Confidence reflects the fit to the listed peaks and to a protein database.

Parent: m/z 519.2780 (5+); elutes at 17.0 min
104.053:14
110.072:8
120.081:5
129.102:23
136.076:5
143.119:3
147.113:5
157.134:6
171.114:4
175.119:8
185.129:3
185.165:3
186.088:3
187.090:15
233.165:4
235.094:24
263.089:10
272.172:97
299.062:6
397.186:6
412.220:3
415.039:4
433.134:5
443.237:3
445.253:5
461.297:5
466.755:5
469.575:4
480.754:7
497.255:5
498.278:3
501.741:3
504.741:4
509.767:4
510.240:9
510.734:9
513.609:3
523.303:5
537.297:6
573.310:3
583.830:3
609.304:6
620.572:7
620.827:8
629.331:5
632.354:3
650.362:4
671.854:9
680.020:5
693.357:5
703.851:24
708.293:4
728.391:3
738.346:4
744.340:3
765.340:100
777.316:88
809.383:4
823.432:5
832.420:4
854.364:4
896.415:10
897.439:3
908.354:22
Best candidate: IGQGAKPGIGGHLPGEKVSAEVSM[Oxidation]TR [fairly confident, 90%]
Molecular formula: C110H186N34O36S; Source protein: Archaeal glutamate synthase [NADPH] (gltB, Q6M137); Measured neutral mass: 2591.354 Da
Peak assignments: 703.851 -> y13(2+), 104.053 -> immonium M, 896.415 -> y8, 671.854 -> y13-CH4SO(2+), 510.240 -> y4, 175.119 -> y1, 110.072 -> immonium H, 537.297 -> b12(2+), 609.304 -> y5, 680.020 -> y20(3+), 469.575 -> y13(3+), 171.114 -> b2, 832.420 -> y8-CH4SO, 738.346 -> y6, 809.383 -> y7, 143.119 -> a2

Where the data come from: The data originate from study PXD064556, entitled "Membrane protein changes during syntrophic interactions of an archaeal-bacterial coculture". Organisms in this study: Nitratidesulfovibrio vulgaris str. Hildenborough and Methanococcus maripaludis S2. Experimental condition: treatment: monoculture; material: whole cells; medium: CCMA medium, anaerobic, 37 °C; time: stationary phase. The peptides come from proteins digested with trypsin. Fragmentation: HCD; instrument: Orbitrap Exploris 480.